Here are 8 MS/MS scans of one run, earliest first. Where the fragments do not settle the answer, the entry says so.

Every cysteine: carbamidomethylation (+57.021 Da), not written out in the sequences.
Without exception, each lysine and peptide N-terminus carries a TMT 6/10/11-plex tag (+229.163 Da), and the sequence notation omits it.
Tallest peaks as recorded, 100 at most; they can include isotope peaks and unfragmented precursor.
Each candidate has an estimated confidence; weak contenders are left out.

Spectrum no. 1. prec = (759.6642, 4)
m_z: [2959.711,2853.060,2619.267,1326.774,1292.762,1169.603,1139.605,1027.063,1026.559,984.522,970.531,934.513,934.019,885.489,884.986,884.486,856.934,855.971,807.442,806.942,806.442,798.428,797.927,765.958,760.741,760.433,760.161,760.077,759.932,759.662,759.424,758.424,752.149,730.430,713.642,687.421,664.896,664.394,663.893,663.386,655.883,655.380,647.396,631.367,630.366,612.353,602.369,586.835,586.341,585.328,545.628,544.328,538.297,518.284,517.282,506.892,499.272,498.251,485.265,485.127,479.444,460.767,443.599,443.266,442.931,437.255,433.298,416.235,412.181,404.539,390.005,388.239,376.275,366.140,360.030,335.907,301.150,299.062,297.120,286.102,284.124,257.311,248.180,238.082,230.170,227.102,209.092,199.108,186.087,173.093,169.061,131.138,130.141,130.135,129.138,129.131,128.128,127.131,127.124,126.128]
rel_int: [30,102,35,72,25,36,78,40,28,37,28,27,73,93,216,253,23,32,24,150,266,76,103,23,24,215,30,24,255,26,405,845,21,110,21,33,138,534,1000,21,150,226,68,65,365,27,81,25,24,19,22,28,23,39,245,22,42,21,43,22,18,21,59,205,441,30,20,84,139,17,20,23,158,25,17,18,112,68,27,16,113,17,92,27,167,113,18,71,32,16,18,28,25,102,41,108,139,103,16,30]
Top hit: GETLQPEGQVGVP(+15.99)GDP(+15.99)GLRGQP(+15.99)GRK
Confidence in the match: 40%
Alternative assignments: none close
Fragment matches: 126.128 = reporter ion; 127.124 = reporter ion; 127.131 = reporter ion; 128.128 = reporter ion; 129.131 = reporter ion; 129.138 = reporter ion; 130.135 = reporter ion; 130.141 = reporter ion; 131.138 = reporter ion; 186.087 = internal-GQ; 199.108 = internal-PE-CO; 209.092 = internal-PE-H2O; 227.102 = internal-PE; 230.170 = whole tag; 284.124 = internal-PEG; 286.102 = internal-P(+15.99)GD; 376.275 = y1; 388.239 = a2; 412.181 = internal-QPEG; 416.235 = b2; 442.931 = y10 3+; 443.266 = y10 3+ M+1; 443.599 = y10 3+ M+2; 499.272 = b3-H2O; 517.282 = b3; 518.284 = b3 M+1; 602.369 = a4; 612.353 = b4-H2O; 630.366 = b4; 631.367 = b4 M+1; 655.380 = y10-NH3 2+; 655.883 = y10-NH3 2+ M+1; 663.893 = y10 2+; 664.394 = y10 2+ M+1; 664.896 = y10 2+ M+2; 759.662 = precursor 4+; 797.927 = y13-NH3 2+; 798.428 = y13-NH3 2+ M+1; 806.442 = y13 2+; 806.942 = y13 2+ M+1; 807.442 = y13 2+ M+2; 855.971 = y14 2+; 884.486 = y15 2+; 884.986 = y15 2+ M+1; 885.489 = y15 2+ M+2; 934.019 = y16 2+; 934.513 = y16 2+ M+1; 984.522 = b7; 1026.559 = y18 2+; 1027.063 = y18 2+ M+1; 1139.605 = y20 2+; 1169.603 = b9; 1326.774 = y10

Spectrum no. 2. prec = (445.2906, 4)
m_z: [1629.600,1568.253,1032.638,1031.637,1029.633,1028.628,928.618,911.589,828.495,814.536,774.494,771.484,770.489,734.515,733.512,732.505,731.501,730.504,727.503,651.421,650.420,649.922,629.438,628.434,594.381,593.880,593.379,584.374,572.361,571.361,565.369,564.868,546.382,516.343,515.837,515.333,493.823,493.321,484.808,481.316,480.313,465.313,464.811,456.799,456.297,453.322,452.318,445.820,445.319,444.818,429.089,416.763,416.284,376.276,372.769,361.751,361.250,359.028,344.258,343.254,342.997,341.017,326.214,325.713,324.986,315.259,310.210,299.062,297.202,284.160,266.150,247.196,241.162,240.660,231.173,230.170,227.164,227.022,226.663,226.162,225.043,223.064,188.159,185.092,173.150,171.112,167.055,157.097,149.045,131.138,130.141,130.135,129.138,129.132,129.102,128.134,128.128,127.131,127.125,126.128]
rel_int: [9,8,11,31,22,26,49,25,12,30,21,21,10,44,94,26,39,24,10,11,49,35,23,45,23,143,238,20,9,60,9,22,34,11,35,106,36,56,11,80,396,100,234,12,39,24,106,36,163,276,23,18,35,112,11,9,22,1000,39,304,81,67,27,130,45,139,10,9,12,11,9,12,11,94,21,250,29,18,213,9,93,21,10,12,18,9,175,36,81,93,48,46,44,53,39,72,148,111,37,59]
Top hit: LHLGVTPSVIRK
Confidence in the match: 99%
Alternative assignments: none close
Fragment matches: 126.128 = reporter ion; 127.125 = reporter ion; 127.131 = reporter ion; 128.128 = reporter ion; 128.134 = reporter ion; 129.102 = internal-GV-CO; 129.132 = reporter ion; 129.138 = reporter ion; 130.135 = reporter ion; 130.141 = reporter ion; 131.138 = reporter ion; 157.097 = internal-GV; 171.112 = internal-LG; 185.092 = internal-PS; 230.170 = whole tag; 231.173 = whole tag M+1; 240.660 = b2 2+; 241.162 = b2 2+ M+1; 266.150 = internal-PSV-H2O; 284.160 = internal-PSV; 297.202 = b3 2+; 310.210 = y6 3+; 315.259 = a1; 325.713 = b4 2+; 326.214 = b4 2+ M+1; 343.254 = b1; 344.258 = b1 M+1; 372.769 = y4 2+; 376.276 = y1; 416.284 = y5 2+; 416.763 = b6-H2O 2+; 452.318 = a2; 453.322 = a2 M+1; 456.297 = y6-NH3 2+; 456.799 = y6-NH3 2+ M+1; 464.811 = y6 2+; 465.313 = y6 2+ M+1; 480.313 = b2; 481.316 = b2 M+1; 515.333 = y7 2+; 515.837 = y7 2+ M+1; 516.343 = y7 2+ M+2; 564.868 = y8 2+; 565.369 = y8 2+ M+1; 584.374 = y9-H2O 2+; 593.379 = y9 2+; 593.880 = y9 2+ M+1; 594.381 = y9 2+ M+2; 628.434 = y3-NH3; 629.438 = y3-NH3 M+1; 649.922 = y10 2+; 650.420 = b4; 651.421 = b4 M+1; 727.503 = y4-NH3; 814.536 = y5-NH3; 911.589 = y6-NH3; 928.618 = y6

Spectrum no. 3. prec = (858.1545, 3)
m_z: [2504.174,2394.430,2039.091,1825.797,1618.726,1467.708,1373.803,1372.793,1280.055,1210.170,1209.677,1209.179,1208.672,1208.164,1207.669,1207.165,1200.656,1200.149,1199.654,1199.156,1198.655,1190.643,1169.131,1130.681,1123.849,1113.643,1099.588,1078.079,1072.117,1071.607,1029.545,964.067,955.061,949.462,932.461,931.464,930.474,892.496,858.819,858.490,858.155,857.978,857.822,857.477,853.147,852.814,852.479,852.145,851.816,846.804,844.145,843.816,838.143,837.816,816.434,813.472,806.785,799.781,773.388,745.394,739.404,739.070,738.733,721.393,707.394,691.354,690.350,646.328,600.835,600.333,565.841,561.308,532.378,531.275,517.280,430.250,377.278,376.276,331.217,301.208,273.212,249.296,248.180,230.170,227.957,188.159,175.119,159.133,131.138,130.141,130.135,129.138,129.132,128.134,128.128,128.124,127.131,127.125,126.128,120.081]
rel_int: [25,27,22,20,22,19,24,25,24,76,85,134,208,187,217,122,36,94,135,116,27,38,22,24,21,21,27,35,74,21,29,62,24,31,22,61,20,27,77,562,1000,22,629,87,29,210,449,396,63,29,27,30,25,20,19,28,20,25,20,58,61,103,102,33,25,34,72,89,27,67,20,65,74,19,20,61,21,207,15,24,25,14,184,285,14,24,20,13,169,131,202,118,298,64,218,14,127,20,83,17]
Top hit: AESEVANLRLELVEQERK at M+1
Confidence in the match: 99%
Alternative assignments: none close
Fragment matches: 126.128 = reporter ion; 127.125 = reporter ion; 127.131 = reporter ion; 128.124 = reporter ion; 128.128 = reporter ion; 128.134 = reporter ion; 129.132 = reporter ion; 129.138 = reporter ion; 130.135 = reporter ion; 130.141 = reporter ion; 131.138 = reporter ion; 230.170 = whole tag; 273.212 = a1; 301.208 = b1; 331.217 = y3 2+; 376.276 = y1; 377.278 = y1 M+1; 430.250 = b2; 517.280 = b3; 532.378 = y2; 565.841 = y7 2+; 600.333 = b9 2+; 600.835 = b9 2+ M+1; 646.328 = b4; 721.393 = b11 2+; 745.394 = b5; 816.434 = b6; 851.816 = precursor-H2O 3+; 852.145 = precursor-NH3 3+; 852.479 = precursor-NH3 3+ M+1; 852.814 = precursor-NH3 3+ M+2; 853.147 = precursor-NH3 3+ M+3; 857.822 = precursor 3+; 858.155 = precursor 3+ M+1; 858.490 = precursor 3+ M+2; 858.819 = precursor 3+ M+3; 930.474 = b7; 955.061 = y14-NH3 2+; 1071.607 = y16 2+; 1072.117 = y16 2+ M+1; 1113.643 = y7-NH3; 1130.681 = y7; 1372.793 = y9; 1373.803 = y9 M+1

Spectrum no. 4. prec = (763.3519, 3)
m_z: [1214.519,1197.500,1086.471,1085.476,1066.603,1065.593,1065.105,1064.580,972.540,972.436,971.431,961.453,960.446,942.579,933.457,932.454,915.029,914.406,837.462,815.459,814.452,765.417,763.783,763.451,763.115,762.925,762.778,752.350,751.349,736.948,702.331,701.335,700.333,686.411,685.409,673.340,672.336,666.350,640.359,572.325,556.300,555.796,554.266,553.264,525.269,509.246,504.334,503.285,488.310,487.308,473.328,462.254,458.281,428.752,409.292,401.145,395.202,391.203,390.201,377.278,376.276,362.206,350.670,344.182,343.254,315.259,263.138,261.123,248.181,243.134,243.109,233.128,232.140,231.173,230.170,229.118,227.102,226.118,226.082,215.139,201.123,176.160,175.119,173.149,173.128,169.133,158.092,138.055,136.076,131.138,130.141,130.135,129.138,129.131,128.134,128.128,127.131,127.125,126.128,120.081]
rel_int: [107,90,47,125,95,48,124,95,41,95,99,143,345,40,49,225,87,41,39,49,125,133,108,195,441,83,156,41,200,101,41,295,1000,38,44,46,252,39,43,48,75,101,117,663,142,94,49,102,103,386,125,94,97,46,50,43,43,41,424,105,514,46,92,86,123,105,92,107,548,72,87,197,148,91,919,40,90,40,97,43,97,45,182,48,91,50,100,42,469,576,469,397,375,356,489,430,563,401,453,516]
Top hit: CYFPYLENGYNQNYGR at M+1
Confidence in the match: 99%
Alternative assignments: none close
Fragment matches: 120.081 = immonium F; 126.128 = reporter ion; 127.125 = reporter ion; 127.131 = reporter ion; 128.128 = reporter ion; 128.134 = reporter ion; 129.131 = reporter ion; 129.138 = reporter ion; 130.135 = reporter ion; 130.141 = reporter ion; 131.138 = reporter ion; 136.076 = immonium Y; 158.092 = y1-NH3; 175.119 = y1; 215.139 = internal-LE-CO; 230.170 = whole tag; 231.173 = whole tag M+1; 232.140 = y2; 233.128 = internal-PY-CO; 243.109 = internal-NQ; 243.134 = internal-LE; 261.123 = internal-PY; 362.206 = a1; 390.201 = b1; 391.203 = b1 M+1; 395.202 = y3; 509.246 = y4; 525.269 = a2; 553.264 = b2; 554.266 = b2 M+1; 672.336 = a3; 673.340 = a3 M+1; 700.333 = b3; 701.335 = b3 M+1; 751.349 = y6; 752.350 = y6 M+1; 914.406 = y7; 932.454 = a5; 933.457 = a5 M+1; 960.446 = b5; 961.453 = b5 M+1; 971.431 = y8; 972.436 = y8 M+1; 1085.476 = y9; 1086.471 = y9 M+1; 1197.500 = y10-NH3; 1214.519 = y10

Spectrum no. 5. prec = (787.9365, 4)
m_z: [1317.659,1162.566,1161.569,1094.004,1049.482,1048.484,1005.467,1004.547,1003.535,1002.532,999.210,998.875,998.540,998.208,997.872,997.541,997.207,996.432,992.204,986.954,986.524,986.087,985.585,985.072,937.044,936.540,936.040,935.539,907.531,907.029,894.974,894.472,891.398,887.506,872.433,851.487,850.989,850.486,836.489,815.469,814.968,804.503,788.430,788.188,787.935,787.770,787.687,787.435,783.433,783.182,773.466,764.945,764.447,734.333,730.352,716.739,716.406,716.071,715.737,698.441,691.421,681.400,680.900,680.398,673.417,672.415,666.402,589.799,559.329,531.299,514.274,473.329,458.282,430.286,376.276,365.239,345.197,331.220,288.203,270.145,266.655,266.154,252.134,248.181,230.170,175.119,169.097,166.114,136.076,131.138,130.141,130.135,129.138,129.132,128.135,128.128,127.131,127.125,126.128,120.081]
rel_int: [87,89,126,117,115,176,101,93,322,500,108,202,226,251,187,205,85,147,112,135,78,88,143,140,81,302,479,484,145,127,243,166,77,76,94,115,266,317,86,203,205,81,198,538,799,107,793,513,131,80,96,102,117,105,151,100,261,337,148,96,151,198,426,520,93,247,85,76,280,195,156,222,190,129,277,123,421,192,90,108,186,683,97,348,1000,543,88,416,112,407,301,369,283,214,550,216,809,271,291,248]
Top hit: DITLTNDKPATAIGVIGNFTDAERR at M+2
Confidence in the match: 99%
Alternative assignments: none close
Fragment matches: 120.081 = immonium F; 126.128 = reporter ion; 127.125 = reporter ion; 127.131 = reporter ion; 128.128 = reporter ion; 128.135 = reporter ion; 129.132 = reporter ion; 129.138 = reporter ion; 130.135 = reporter ion; 130.141 = reporter ion; 131.138 = reporter ion; 166.114 = y2 2+; 169.097 = internal-PA; 175.119 = y1; 230.170 = whole tag; 252.134 = internal-PAT-H2O; 266.154 = y4 2+; 266.655 = y4 2+ M+1; 270.145 = internal-PAT; 331.220 = y2; 345.197 = b1; 430.286 = a2; 458.282 = b2; 514.274 = y4-NH3; 531.299 = y4; 559.329 = b3; 589.799 = y10 2+; 672.415 = b4; 673.417 = b4 M+1; 680.398 = b8 2+; 680.900 = b8 2+ M+1; 681.400 = b8 2+ M+2; 715.737 = y18 3+; 716.071 = y18 3+ M+1; 716.406 = y18 3+ M+2; 716.739 = y18 3+ M+3; 730.352 = y6-NH3; 764.447 = b10 2+; 764.945 = b10 2+ M+1; 773.466 = b5; 783.182 = precursor-NH3 4+; 783.433 = precursor-NH3 4+ M+1; 787.435 = precursor 4+; 787.687 = precursor 4+ M+1; 787.935 = precursor 4+ M+2; 788.188 = precursor 4+ M+3; 814.968 = b11 2+; 815.469 = b11 2+ M+1; 850.486 = b12 2+; 850.989 = b12 2+ M+1; 851.487 = b12 2+ M+2; 887.506 = b6; 894.472 = y17 2+; 894.974 = y17 2+ M+1; 907.029 = b13 2+; 907.531 = b13 2+ M+1; 935.539 = b14 2+; 936.040 = b14 2+ M+1; 936.540 = b14 2+ M+2; 937.044 = b14 2+ M+3; 985.072 = b15 2+; 1002.532 = b7; 1003.535 = b7 M+1; 1004.547 = b7 M+2; 1048.484 = y9-NH3; 1049.482 = y9-NH3 M+1; 1161.569 = y10-NH3; 1162.566 = y10-NH3 M+1; 1317.659 = y12-NH3

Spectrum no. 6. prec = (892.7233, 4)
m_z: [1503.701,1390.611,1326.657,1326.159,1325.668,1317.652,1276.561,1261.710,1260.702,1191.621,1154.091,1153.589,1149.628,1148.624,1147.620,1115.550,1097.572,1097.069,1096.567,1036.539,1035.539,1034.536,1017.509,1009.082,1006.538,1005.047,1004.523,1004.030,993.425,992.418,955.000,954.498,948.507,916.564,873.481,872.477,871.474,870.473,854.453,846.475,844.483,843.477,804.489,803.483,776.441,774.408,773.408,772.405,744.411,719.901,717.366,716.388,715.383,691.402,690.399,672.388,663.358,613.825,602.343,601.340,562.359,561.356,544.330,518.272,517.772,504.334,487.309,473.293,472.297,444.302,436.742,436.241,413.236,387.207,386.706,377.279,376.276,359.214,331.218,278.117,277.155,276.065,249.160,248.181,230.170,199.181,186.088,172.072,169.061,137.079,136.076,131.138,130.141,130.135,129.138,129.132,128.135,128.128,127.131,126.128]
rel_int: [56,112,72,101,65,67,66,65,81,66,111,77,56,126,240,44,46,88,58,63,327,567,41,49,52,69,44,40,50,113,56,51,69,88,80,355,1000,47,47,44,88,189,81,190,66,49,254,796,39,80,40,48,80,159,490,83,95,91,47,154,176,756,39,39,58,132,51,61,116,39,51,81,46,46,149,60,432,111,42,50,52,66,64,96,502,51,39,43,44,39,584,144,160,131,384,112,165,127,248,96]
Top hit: EIENGVYLINGQVKDEDCDLLEGQK at M+2
Confidence in the match: 90%
Alternative assignments: EIENGVYLIN(+0.98)GQVKDEDCDLLEGQK at M+1, 10%
Deamidation and a 13C precursor both add about 1 Da.
Fragment matches, taking the likeliest candidate: 126.128 = reporter ion; 127.131 = reporter ion; 128.128 = reporter ion; 128.135 = reporter ion; 129.132 = reporter ion; 129.138 = reporter ion; 130.135 = reporter ion; 130.141 = reporter ion; 131.138 = reporter ion; 136.076 = immonium Y; 137.079 = immonium Y M+1; 172.072 = internal-NG; 186.088 = internal-GQ; 230.170 = whole tag; 249.160 = internal-YL-CO; 276.065 = internal-DC; 277.155 = internal-YL; 331.218 = a1; 359.214 = b1; 376.276 = y1; 377.279 = y1 M+1; 444.302 = a2; 472.297 = b2; 473.293 = internal-KD; 487.309 = y2-NH3; 504.334 = y2; 544.330 = y3-NH3; 561.356 = y3; 562.359 = y3 M+1; 601.340 = b3; 602.343 = b3 M+1; 672.388 = y4-H2O; 690.399 = y4; 691.402 = y4 M+1; 715.383 = b4; 716.388 = b4 M+1; 717.366 = internal-KDED; 744.411 = a5; 772.405 = b5; 773.408 = b5 M+1; 774.408 = b5 M+2; 803.483 = y5; 804.489 = y5 M+1; 843.477 = a6; 844.483 = a6 M+1; 854.453 = b6-NH3; 871.474 = b6; 872.477 = b6 M+1; 873.481 = b6 M+2; 916.564 = y6; 954.498 = y12 2+; 955.000 = y12 2+ M+1; 1004.030 = y13 2+; 1004.523 = y13 2+ M+1; 1006.538 = a7; 1017.509 = b7-NH3; 1034.536 = b7; 1035.539 = b7 M+1; 1036.539 = b7 M+2; 1096.567 = y15 2+; 1097.069 = y15 2+ M+1; 1097.572 = y15 2+ M+2; 1147.620 = b8; 1148.624 = b8 M+1; 1149.628 = b8 M+2; 1153.589 = y16 2+; 1154.091 = y16 2+ M+1; 1191.621 = y8; 1260.702 = b9; 1261.710 = b9 M+1; 1325.668 = b19 2+; 1326.159 = b19 2+ M+1; 1326.657 = b19 2+ M+2

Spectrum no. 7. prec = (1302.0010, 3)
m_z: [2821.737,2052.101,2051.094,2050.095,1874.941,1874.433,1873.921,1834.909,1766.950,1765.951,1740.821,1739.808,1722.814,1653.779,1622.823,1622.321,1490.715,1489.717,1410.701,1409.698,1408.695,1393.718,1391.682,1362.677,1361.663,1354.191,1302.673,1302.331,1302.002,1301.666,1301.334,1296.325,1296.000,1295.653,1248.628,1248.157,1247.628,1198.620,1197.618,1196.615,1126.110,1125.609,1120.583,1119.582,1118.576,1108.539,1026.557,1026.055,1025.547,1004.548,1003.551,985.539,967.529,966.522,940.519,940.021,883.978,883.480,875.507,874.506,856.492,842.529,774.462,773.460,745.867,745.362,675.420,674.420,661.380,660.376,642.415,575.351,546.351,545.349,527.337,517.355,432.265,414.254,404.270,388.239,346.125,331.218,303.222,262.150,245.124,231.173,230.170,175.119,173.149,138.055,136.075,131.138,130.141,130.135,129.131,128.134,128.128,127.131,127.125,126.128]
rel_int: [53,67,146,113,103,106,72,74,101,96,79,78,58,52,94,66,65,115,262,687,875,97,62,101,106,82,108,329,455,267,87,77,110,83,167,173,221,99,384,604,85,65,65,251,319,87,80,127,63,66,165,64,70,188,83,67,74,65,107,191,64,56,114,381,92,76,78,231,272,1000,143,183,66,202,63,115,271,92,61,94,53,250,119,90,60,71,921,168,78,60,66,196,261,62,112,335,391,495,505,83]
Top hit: TTIDLTEDENQYSIGN(+0.98)LKPDTEYEVSLISR at M+1
Confidence in the match: 90%
Alternative assignments: none close
Fragment matches: 126.128 = reporter ion; 127.125 = reporter ion; 127.131 = reporter ion; 128.128 = reporter ion; 128.134 = reporter ion; 129.131 = reporter ion; 130.135 = reporter ion; 130.141 = reporter ion; 131.138 = reporter ion; 136.075 = immonium Y; 175.119 = y1; 230.170 = whole tag; 231.173 = whole tag M+1; 245.124 = y2-NH3; 262.150 = y2; 303.222 = a1; 331.218 = b1; 346.125 = internal-TED; 404.270 = a2; 414.254 = b2-H2O; 432.265 = b2; 517.355 = a3; 527.337 = b3-H2O; 545.349 = b3; 546.351 = b3 M+1; 575.351 = y5; 660.376 = b4; 661.380 = b4 M+1; 674.420 = y6; 675.420 = y6 M+1; 773.460 = b5; 774.462 = b5 M+1; 856.492 = b6-H2O; 874.506 = b6; 875.507 = b6 M+1; 883.480 = y13 2+; 883.978 = y13 2+ M+1; 940.021 = y14 2+; 940.519 = y14 2+ M+1; 966.522 = y8; 967.529 = y8 M+1; 985.539 = b7-H2O; 1003.551 = b7; 1004.548 = b7 M+1; 1026.055 = y16 2+; 1026.557 = y16 2+ M+1; 1118.576 = b8; 1119.582 = b8 M+1; 1120.583 = b8 M+2; 1196.615 = y10; 1197.618 = y10 M+1; 1198.620 = y10 M+2; 1247.628 = b9; 1248.157 = b18 2+; 1248.628 = b9 M+1; 1295.653 = precursor-H2O 3+; 1301.666 = precursor 3+; 1302.002 = precursor 3+ M+1; 1302.331 = precursor 3+ M+2; 1302.673 = precursor 3+ M+3; 1354.191 = b20 2+; 1361.663 = b10; 1362.677 = b10 M+1; 1391.682 = y12-NH3; 1408.695 = y12; 1409.698 = y12 M+1; 1410.701 = y12 M+2; 1489.717 = b11; 1490.715 = b11 M+1; 1622.321 = y26 2+; 1622.823 = y26 2+ M+1; 1739.808 = b13; 1740.821 = b13 M+1; 1765.951 = y13; 1766.950 = y13 M+1; 1834.909 = b14-H2O

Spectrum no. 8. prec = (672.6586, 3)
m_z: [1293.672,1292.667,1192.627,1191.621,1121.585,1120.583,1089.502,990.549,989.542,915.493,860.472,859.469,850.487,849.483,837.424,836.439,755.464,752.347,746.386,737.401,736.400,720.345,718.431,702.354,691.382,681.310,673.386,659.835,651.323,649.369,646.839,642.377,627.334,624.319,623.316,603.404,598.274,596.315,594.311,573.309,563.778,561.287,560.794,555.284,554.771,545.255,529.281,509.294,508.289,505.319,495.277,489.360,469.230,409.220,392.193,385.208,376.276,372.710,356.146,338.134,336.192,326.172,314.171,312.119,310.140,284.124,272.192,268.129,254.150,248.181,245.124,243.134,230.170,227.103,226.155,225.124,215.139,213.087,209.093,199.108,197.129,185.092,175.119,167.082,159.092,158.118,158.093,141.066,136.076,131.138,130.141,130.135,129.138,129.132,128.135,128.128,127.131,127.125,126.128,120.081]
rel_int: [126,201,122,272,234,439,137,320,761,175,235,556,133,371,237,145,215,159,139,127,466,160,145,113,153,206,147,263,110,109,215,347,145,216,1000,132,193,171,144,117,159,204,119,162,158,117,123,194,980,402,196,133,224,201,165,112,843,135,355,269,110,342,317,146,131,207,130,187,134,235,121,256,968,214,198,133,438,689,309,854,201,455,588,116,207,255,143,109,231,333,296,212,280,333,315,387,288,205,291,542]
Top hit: IDDM(+15.99)MFVLQGQWMR at M+1
Confidence in the match: 50%
Alternative assignments: none close
Fragment matches: 120.081 = immonium F; 126.128 = reporter ion; 127.125 = reporter ion; 127.131 = reporter ion; 128.128 = reporter ion; 128.135 = reporter ion; 129.132 = reporter ion; 129.138 = reporter ion; 130.135 = reporter ion; 130.141 = reporter ion; 131.138 = reporter ion; 158.093 = y1-NH3; 159.092 = immonium W; 175.119 = y1; 230.170 = whole tag; 573.309 = b3; 720.345 = b4

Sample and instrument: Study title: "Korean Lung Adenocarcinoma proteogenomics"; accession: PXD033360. Sampled organism(s): Homo sapiens. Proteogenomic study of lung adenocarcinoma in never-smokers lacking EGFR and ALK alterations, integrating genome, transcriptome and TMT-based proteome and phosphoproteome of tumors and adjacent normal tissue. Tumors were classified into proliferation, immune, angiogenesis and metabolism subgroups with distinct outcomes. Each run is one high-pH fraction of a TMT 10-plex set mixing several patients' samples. The sample: material: lung tissue; clinical group: never-smoker lung adenocarcinoma without EGFR or ALK alteration; extract: tryptic peptides, high-pH reversed-phase fraction, global proteome; fraction: 5. For digestion, trypsin was used. Measured on Q Exactive (HCD).